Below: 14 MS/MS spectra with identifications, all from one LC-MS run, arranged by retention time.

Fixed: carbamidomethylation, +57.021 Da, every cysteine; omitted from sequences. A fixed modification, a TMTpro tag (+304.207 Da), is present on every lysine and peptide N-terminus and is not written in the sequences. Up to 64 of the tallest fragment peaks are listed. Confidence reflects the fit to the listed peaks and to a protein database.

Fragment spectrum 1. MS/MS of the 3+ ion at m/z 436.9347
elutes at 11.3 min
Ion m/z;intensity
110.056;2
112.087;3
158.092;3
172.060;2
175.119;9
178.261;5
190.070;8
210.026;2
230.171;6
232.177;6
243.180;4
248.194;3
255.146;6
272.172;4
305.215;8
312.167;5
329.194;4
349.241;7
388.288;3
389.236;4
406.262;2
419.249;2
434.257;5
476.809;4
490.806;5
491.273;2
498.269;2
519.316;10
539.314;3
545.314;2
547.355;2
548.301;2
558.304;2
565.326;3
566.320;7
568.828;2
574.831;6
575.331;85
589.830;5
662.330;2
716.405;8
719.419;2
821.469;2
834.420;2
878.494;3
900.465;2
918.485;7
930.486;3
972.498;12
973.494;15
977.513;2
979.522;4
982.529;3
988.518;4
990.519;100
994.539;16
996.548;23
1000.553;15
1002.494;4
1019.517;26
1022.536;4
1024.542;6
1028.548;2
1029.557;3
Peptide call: EGGKGPR
Probability: 90%
Other contenders: nothing close
Intensity explained: 13%
Cleavages seen: 5 of 6
Neutral mass: 1307.782 Da
Explained peaks: b5 2+ (519.316); y1 (175.119); whole tag (305.215); y2-NH3 (255.146); b4 2+ (490.806); b1 (434.257); y3-NH3 (312.167); y2 (272.172); y3 (329.194); y1-NH3 (158.092); Imm-R-NH3 (112.087); b3 (548.301); a1 (406.262)

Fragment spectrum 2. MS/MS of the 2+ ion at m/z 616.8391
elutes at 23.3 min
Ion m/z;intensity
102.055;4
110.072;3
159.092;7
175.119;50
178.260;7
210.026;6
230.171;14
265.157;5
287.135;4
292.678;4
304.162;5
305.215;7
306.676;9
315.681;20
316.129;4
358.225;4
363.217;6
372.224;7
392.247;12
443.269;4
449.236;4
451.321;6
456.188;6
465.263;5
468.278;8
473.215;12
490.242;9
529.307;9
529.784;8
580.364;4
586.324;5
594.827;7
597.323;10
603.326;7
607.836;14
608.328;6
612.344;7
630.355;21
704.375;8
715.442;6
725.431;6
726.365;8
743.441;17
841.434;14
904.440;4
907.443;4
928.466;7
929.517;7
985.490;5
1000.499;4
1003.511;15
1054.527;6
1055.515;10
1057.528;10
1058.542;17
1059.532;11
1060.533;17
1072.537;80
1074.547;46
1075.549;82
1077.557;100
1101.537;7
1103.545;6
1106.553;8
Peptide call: SHTIWER
Probability: 99%
Other contenders: nothing close
Intensity explained: 31%
Cleavages seen: 6 of 6
Neutral mass: 1231.664 Da
Explained peaks: y1 (175.119); b3 (630.355); b4 (743.441); y6 (841.434); parent-H2O 2+ (607.836); b1 (392.247); y3-NH3 (473.215); b2 (529.307); y3 (490.242); b6 2+ (529.784); y5 (704.375); b4 2+ (372.224); Imm-W (159.092); b3-H2O (612.344); y4 (603.326); whole tag (305.215); b5 (929.517); parent-NH3 2+ (608.328); b4-H2O (725.431); a4 (715.442); b4-H2O 2+ (363.217); y2 (304.162); b5 2+ (465.263); y2-NH3 (287.135); Imm-E (102.055); Imm-H (110.072)

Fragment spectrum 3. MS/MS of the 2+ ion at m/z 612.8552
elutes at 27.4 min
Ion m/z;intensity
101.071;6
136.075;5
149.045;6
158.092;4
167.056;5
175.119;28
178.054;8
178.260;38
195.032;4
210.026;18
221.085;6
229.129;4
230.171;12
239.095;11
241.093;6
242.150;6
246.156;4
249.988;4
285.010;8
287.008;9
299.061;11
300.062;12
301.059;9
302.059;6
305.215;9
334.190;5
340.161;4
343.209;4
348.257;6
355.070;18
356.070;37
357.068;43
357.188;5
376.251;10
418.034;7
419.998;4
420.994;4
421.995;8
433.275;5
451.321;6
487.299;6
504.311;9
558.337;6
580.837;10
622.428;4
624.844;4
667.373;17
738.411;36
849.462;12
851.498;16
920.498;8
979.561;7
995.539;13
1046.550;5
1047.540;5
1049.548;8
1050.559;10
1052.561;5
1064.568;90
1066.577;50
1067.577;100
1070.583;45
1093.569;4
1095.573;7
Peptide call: AGAYAIQAR
Probability: 99%
Other contenders: nothing close
Intensity explained: 22%
Cleavages seen: 8 of 8
Neutral mass: 1223.696 Da
Explained peaks: b5 (738.411); y1 (175.119); b4 (667.373); b6 (851.498); y8 (849.462); b1 (376.251); b3 (504.311); whole tag (305.215); b7 (979.561); a1 (348.257); y5 (558.337); y4 (487.299); Imm-Q (101.071); Imm-Y (136.075); y3-NH3 (357.188); b2 (433.275); y2 (246.156); y2-NH3 (229.129); y1-NH3 (158.092)

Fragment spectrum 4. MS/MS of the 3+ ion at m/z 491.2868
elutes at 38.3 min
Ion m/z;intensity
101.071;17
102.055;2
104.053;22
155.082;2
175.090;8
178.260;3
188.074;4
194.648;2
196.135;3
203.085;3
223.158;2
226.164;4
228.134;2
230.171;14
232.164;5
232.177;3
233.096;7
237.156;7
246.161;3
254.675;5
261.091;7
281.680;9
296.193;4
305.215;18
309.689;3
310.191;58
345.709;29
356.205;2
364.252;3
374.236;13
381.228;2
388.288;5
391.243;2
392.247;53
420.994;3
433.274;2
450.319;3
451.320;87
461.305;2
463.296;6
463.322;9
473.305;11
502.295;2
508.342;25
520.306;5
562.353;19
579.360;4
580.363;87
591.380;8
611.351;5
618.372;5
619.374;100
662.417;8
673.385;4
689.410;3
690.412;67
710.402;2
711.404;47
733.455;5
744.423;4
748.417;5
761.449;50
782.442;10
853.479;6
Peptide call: SVQAAMEK
Probability: 99%
Other contenders: nothing close
Intensity explained: 74%
Cleavages seen: 6 of 7
Neutral mass: 1470.839 Da
Explained peaks: b3 (619.374); y2 (580.363); y1 (451.320); b4 (690.412); b1 (392.247); b5 (761.449); y3 (711.404); Imm-M (104.053); y2-H2O (562.353); whole tag (305.215); Imm-Q (101.071); b2-H2O (473.305); y4 (782.442); a2 (463.322); y2-H2O 2+ (281.680); int AM-CO (175.090); a4 (662.417); a3 (591.380); int ME-CO (233.096); int ME (261.091); y5 (853.479); a5 (733.455); b4-NH3 (673.385); b5-NH3 (744.423); y1 2+ (226.164); int AM (203.085); a1 (364.252); Imm-E (102.055); int VQ (228.134); y3 2+ (356.205)

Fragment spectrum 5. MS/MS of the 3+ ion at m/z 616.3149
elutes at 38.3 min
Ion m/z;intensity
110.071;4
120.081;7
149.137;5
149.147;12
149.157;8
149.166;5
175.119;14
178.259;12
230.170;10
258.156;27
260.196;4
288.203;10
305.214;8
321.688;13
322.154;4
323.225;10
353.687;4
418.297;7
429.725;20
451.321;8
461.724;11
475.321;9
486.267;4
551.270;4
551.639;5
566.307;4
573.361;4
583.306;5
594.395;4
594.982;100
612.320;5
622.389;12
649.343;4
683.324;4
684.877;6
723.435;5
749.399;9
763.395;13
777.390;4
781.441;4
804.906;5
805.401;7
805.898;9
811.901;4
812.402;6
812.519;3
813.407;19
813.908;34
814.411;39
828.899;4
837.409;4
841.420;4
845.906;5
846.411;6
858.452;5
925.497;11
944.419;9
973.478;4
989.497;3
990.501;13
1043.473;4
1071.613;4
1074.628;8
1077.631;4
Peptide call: LGFTSDTDRVEM[Oxidation]R
Probability: 99%
Other contenders: nothing close
Intensity explained: 45%
Cleavages seen: 9 of 12
Neutral mass: 1845.923 Da
Explained peaks: parent-CH4SO 3+ (594.982); y2-CH4SO (258.156); y7-CH4SO 2+ (429.725); y1 (175.119); b11 2+ (763.395); y5-CH4SO 2+ (321.688); b3 (622.389); y7 2+ (461.724); b6 (925.497); b2 (475.321); whole tag (305.214); Imm-F (120.081); b1 (418.297); b4 (723.435); b9 2+ (649.343); y2 (322.154); a3 (594.395); y4-CH4SO (486.267); y5 2+ (353.687)

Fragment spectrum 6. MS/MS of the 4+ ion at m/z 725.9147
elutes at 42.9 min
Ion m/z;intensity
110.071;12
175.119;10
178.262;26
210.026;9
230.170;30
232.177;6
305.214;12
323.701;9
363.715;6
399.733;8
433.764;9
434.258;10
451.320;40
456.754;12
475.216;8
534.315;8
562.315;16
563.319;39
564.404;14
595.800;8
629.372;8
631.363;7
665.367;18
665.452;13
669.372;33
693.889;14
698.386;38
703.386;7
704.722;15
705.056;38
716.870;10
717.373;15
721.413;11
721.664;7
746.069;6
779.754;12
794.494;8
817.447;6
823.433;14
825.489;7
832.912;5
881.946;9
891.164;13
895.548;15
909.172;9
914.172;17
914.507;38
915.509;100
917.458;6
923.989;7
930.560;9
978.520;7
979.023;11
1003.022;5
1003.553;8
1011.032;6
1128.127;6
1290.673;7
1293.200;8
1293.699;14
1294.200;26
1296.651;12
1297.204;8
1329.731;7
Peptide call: QGRPVVICDKEDTETIK
Probability: 99%
Other contenders: nothing close
Intensity explained: 27%
Cleavages seen: 8 of 16
Neutral mass: 2899.630 Da
Explained peaks: y1 (451.320); b12 3+ (669.372); b9 2+ (665.367); y5 (895.548); y2 (564.404); y3 (665.452); b15 3+ (779.754); whole tag (305.214); parent-H2O 4+ (721.413); b3 2+ (323.701); b12 2+ (1003.553); y4 (794.494); b3-NH3 (629.372); parent-NH3 4+ (721.664); y10 2+ (923.989); b5-NH3 (825.489); b9 (1329.731); b4-NH3 2+ (363.715); b14 3+ (746.069); y14 2+ (1128.127); b16 3+ (817.447)

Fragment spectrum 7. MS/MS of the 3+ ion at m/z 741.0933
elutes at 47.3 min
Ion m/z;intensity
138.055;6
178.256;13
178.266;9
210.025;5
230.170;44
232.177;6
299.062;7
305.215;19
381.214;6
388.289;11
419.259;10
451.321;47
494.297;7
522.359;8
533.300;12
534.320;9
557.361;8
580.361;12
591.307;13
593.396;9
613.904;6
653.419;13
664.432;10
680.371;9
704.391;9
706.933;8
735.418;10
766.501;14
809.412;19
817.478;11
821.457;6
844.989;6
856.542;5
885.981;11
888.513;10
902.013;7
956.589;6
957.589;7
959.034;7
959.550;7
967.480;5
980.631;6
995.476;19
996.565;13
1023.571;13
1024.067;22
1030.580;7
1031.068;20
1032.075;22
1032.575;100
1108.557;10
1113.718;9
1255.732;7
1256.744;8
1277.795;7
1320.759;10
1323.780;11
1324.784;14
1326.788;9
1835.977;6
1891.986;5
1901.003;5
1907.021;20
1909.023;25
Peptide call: NNFEGEITKEK
Probability: 99%
Other contenders: nothing close
Intensity explained: 29%
Cleavages seen: 8 of 10
Neutral mass: 2220.258 Da
Explained peaks: y1 (451.321); b6 (995.476); whole tag (305.215); b4 (809.412); y2 (580.361); b2 (533.300); b10 2+ (885.981); b1 (419.259); parent-NH3 3+ (735.418); b7 (1108.557); b3 (680.371); y4 (1113.718); y7 2+ (706.933); y4 2+ (557.361); y10 2+ (902.013); b9 2+ (821.457); y5 2+ (613.904); y9 2+ (844.989); a6 (967.480)

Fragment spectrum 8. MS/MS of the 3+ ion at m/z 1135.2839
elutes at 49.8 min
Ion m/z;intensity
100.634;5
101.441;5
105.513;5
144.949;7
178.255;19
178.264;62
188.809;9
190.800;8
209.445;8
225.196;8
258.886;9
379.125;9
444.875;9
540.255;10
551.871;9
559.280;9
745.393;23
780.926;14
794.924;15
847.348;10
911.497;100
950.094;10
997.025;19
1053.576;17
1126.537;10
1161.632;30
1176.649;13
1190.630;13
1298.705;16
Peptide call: GCGPEKDHVYLQLHHLPPEQLATR
Probability: 90%
Other contenders: nothing close
Intensity explained: 48%
Cleavages seen: 7 of 23
Neutral mass: 3402.830 Da
Explained peaks: y8 (911.497); y10 (1161.632); b8 2+ (745.393); b12 2+ (997.025); b13 2+ (1053.576); y11 (1298.705); b9 2+ (794.924); b15 2+ (1190.630)

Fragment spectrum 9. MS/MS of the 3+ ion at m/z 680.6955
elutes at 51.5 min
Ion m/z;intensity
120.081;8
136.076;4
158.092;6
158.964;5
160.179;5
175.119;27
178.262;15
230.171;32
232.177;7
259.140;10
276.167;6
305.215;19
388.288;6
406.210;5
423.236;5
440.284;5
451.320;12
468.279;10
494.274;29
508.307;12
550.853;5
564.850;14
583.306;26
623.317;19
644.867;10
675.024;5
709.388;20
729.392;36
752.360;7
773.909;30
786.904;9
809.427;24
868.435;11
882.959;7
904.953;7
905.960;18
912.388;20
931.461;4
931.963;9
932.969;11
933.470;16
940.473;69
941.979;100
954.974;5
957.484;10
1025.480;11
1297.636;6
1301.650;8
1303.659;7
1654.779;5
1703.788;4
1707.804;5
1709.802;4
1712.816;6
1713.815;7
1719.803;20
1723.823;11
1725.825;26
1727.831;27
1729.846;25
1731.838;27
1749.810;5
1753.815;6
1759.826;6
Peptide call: YDKICEEAFTR
Probability: 99%
Other contenders: nothing close
Intensity explained: 41%
Cleavages seen: 10 of 10
Neutral mass: 2039.065 Da
Explained peaks: y9 2+ (729.392); b7 2+ (773.909); y4 (494.274); y1 (175.119); b2 (583.306); b8 2+ (809.427); y7 (912.388); b6 2+ (709.388); y5 (623.317); whole tag (305.215); b4 2+ (564.850); b3 2+ (508.307); y8 (1025.480); b1 (468.279); b5 2+ (644.867); y2-NH3 (259.140); y10 2+ (786.904); Imm-F (120.081); b9 2+ (882.959); y6 (752.360); y1-NH3 (158.092); y2 (276.167); y3-NH3 (406.210); y3 (423.236); a1 (440.284); parent-NH3 3+ (675.024); Imm-Y (136.076)

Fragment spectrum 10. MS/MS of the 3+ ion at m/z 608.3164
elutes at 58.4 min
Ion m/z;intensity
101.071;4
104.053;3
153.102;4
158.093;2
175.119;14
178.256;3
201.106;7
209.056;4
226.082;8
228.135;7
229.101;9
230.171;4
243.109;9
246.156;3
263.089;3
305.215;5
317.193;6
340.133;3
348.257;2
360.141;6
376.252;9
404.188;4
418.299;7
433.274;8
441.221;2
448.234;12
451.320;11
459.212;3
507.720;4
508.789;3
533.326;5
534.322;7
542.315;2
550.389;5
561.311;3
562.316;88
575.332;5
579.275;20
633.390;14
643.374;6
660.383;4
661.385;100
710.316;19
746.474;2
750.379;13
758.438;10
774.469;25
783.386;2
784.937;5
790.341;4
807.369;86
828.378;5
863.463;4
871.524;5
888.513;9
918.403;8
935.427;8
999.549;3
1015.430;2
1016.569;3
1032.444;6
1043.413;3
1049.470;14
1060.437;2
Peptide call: AGEVINQPMMMAAR
Probability: 99%
Other contenders: nothing close
Intensity explained: 80%
Cleavages seen: 13 of 13
Neutral mass: 1821.927 Da
Explained peaks: b4 (661.385); b3 (562.316); y7 (807.369); b5 (774.469); y5 (579.275); y6 (710.316); y1 (175.119); a4 (633.390); y9 (1049.470); y4 (448.234); b1 (376.252); int NQ (243.109); int PM (229.101); b6 (888.513); b2 (433.274); y8 (935.427); y8-NH3 (918.403); a3 (534.322); int IN (228.135); int PM-CO (201.106); int PMM (360.141); b4-H2O (643.374); y3 (317.193); y9-NH3 (1032.444); whole tag (305.215); y7 2+ (404.188); y7-NH3 (790.341); Imm-Q (101.071); Imm-M (104.053); b7 (1016.569); b7-NH3 (999.549); y2 (246.156); int MM (263.089); a5 (746.474); y1-NH3 (158.093); a1 (348.257)

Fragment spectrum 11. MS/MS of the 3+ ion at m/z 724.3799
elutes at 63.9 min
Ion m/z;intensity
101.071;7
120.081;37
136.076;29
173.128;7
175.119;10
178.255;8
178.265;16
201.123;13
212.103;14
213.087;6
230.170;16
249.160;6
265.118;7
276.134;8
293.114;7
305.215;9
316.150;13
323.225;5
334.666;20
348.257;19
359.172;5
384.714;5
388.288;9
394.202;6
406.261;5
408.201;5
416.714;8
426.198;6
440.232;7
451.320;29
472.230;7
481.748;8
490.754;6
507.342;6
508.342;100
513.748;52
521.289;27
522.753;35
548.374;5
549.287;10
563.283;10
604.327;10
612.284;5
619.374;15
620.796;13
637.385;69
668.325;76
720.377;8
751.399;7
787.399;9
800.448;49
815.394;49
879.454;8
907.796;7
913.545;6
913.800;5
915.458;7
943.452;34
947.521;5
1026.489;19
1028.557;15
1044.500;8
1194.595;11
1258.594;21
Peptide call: TDM[Oxidation]FQTVDLYEGK
Probability: 99%
Other contenders: nothing close
Intensity explained: 66%
Cleavages seen: 12 of 12
Neutral mass: 2170.118 Da
Explained peaks: y2 (508.342); b3 (668.325); y3 (637.385); y4 (800.448); b4 (815.394); Imm-F (120.081); b5 (943.452); y1 (451.320); Imm-Y (136.076); b2 (521.289); b8 (1258.594); b6-H2O (1026.489); y6 (1028.557); y3-H2O (619.374); int TVD (316.150); int TV (201.123); b8-CH4SO (1194.595); b3-CH4SO (604.327); a4 (787.399); whole tag (305.215); b6 (1044.500); int FQ (276.134); b5-CH4SO (879.454); int TV-CO (173.128); int YE-CO (265.118); int YE (293.114); a5 (915.458); Imm-Q (101.071); b4-CH4SO (751.399); b1 (406.261)

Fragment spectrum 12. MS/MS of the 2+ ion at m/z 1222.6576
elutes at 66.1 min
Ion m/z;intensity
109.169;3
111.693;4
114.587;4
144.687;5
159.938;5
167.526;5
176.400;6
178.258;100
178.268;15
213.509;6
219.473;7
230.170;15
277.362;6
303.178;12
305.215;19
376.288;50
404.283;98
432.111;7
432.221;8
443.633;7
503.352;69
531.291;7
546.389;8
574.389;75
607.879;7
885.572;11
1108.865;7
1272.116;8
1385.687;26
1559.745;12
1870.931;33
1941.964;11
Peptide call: VVAPTISSPVCQEQLVEAGR
Probability: 90%
Other contenders: nothing close
Intensity explained: 67%
Cleavages seen: 8 of 19
Neutral mass: 2443.301 Da
Explained peaks: b1 (404.283); b3 (574.389); b2 (503.352); a1 (376.288); y17 (1870.931); y12 (1385.687); whole tag (305.215); y3 (303.178); y14 (1559.745); y18 (1941.964); b6 (885.572); y4 (432.221); a3 (546.389); y5 (531.291)

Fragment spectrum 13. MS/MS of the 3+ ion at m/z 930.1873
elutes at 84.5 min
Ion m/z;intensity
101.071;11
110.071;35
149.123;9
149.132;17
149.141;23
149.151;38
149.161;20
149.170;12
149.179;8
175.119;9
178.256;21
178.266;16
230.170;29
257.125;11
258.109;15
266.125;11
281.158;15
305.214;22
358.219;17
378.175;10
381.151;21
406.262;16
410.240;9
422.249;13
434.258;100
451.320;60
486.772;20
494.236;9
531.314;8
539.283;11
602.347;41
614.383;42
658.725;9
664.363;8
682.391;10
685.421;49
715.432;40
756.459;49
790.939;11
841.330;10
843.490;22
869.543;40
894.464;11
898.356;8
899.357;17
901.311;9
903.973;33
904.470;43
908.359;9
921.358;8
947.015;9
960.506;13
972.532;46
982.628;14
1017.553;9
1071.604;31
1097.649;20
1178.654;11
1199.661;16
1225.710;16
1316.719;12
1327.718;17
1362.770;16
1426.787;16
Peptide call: EPALQEVQQVHQDILAAYK
Probability: 99%
Other contenders: nothing close
Intensity explained: 68%
Cleavages seen: 18 of 18
Neutral mass: 2787.540 Da
Explained peaks: b1 (434.258); y1 (451.320); y4 (756.459); y3 (685.421); b6 (972.532); b13 2+ isotope (904.470); y2 (614.383); b3 (602.347); b4 (715.432); y5 (869.543); Imm-H (110.071); b13 2+ (903.973); b7 (1071.604); whole tag (305.214); b5 (843.490); int HQD (381.151); y7 (1097.649); b9 (1327.718); y8 (1225.710); y9 (1362.770); b10 (1426.787); b8 (1199.661); a1 (406.262); int QE (258.109); y6 (982.628); b14 2+ (960.506); int QQ (257.125); Imm-Q (101.071); int HQ (266.125); int PALQE (539.283); int HQDI (494.236); int PALQ (410.240); b2 (531.314)

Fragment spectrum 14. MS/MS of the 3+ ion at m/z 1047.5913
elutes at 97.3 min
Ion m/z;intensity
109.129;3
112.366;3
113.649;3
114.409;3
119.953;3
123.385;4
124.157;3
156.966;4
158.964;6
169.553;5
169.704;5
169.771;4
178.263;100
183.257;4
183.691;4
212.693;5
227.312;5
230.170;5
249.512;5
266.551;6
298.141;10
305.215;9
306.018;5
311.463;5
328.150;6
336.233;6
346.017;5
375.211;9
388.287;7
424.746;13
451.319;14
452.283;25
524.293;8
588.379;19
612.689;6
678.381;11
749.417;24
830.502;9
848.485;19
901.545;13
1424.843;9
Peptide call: FPEAVQAAGLTPETPAEILALEHK
Probability: 90%
Other contenders: nothing close
Intensity explained: 41%
Cleavages seen: 9 of 23
Neutral mass: 3139.752 Da
Explained peaks: b1 (452.283); b4 (749.417); b5 (848.485); y2 (588.379); y1 (451.319); y5 (901.545); b3 (678.381); int PEA (298.141); y10 (1424.843); whole tag (305.215); y4 (830.502); int TPE (328.150)

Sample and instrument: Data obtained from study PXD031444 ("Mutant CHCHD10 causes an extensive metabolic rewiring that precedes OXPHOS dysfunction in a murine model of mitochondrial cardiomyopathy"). Sample species: Mus musculus. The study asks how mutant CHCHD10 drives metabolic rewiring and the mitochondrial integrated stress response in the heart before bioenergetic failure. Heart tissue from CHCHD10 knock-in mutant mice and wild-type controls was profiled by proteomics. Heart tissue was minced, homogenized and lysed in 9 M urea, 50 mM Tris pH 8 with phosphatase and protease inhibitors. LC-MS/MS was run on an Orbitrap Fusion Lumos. Proteins were cut into peptides with trypsin. Precursors were fragmented using HCD; instrument: Orbitrap Fusion Lumos.